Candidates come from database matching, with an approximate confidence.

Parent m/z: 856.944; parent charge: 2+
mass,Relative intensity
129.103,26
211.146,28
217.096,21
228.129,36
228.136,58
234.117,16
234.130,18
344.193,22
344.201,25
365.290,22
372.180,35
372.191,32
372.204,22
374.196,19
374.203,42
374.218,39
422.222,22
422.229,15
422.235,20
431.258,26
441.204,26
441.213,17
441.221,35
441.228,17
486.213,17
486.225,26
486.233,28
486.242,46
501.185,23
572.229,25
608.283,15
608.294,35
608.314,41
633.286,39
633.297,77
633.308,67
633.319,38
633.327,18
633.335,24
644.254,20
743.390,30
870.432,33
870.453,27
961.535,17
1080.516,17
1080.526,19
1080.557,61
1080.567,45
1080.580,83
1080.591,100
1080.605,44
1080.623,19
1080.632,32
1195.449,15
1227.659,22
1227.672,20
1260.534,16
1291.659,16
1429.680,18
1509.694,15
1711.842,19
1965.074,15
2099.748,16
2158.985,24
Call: [-17.0265]-QFINFPIYVWSSKT
Est. probability: 90%
Mods: cyclisation to pyroglutamate on the N-terminus; Molecular formula: C85H117N17O21; Monoisotopic mass: 1711.8610 Da; Share of listed intensity explained: 16%; Cleavages seen: 6 of 13; Residues the ladder does not order: Q1-I3, P6-I7, Y8-V9, S11-T14
Peak annotations: 344.193 a3; 372.191 b3; 422.222 y4; 486.233 b4; 608.294 y5; 633.308 b5; 870.432 y7; 1080.567 y9; 1291.659 b10

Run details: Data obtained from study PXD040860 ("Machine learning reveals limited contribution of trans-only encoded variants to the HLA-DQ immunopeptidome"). Organism(s): Homo sapiens. Experimental condition: run type: fraction series; strain: IHW09013; material: HLA-homozygous B lymphoblastoid cells; medium: RPMI with 15% fetal bovine serum and sodium pyruvate; extract: HLA-DQ-bound peptides (SPVL3 antibody affinity eluate); fraction: RP-HPLC fraction 26. No enzymatic digestion preceded the measurement of these peptides. Spectrometer: TripleTOF 5600.